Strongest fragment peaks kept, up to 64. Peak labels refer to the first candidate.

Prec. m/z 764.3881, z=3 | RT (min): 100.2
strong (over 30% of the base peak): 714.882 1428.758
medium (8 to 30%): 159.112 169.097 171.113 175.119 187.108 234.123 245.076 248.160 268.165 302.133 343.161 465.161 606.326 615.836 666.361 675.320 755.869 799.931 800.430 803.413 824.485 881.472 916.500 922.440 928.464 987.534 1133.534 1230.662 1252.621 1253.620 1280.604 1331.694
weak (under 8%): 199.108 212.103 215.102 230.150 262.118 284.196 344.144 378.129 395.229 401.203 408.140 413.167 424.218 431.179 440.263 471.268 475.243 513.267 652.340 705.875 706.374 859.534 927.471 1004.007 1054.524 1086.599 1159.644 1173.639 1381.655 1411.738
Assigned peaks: 175.12 y1 +R, 475.24 y3 +NW, 675.32 y5 +AE, 803.41 y6 +K, 916.50 y7 +L, 987.53 y8 +A, 1086.60 y9 +V, 1173.64 y10 +S, 1230.66 y11 +G, 615.84 y11^2+, 1331.69 y12 +T, 666.36 y12^2+, 1428.76 y13 +P, 714.88 y13^2+, 799.93 y15^2+ +GI, 881.47 y16^2+ +Y, 187.11 b2 +VS, 401.20 b4 +VD, 1411.74 y13-17, 705.88 y13-18^2+, 706.37 y13-17^2+, 169.10 b2-18, 268.17 b3-18, 800.43 b16-17^2+, 159.11 a2, 171.11 int. GI, 199.11 int. PT, 215.10 int. VD, 245.08 int. DE, 284.20 int. VAL, 302.13 int. SVD, 343.16 int. PTGS, 344.14 int. VDE, 408.14 int. DEY, 431.18 int. SVDE, 465.16 int. DEYG, 513.27 int. PTGSVA
Likeliest peptide: VSVDEYGIPTGSVALKAENWR, good
Modified residues: none; Molecular formula: C102H159N27O33; Theoretical neutral mass: 2290.1594 Da; Precursor error: -7.4 ppm; Intensity explained: 67%; Backbone bonds with an ion: 15 of 20; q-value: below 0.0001; From protein: DUF2125 domain-containing protein (SPO3174, Q5LNM9); Residues: 267-287; Species: Ruegeria pomeroyi
Looks chimeric with: NFFDRIEPNFTK, 2+, precursor 764.38. Ions: 248.16 y2, 262.12 b2, 395.23 y3, 606.33 y5, 922.44 b7, 1133.53 b9, 1280.60 b10, 1381.66 b11

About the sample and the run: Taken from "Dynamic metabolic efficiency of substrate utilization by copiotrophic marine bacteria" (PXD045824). The study covers Alteromonas macleodii and Ruegeria pomeroyi DSS-3. The proteins had been digested by trypsin. The mass spectrometer was Orbitrap Fusion.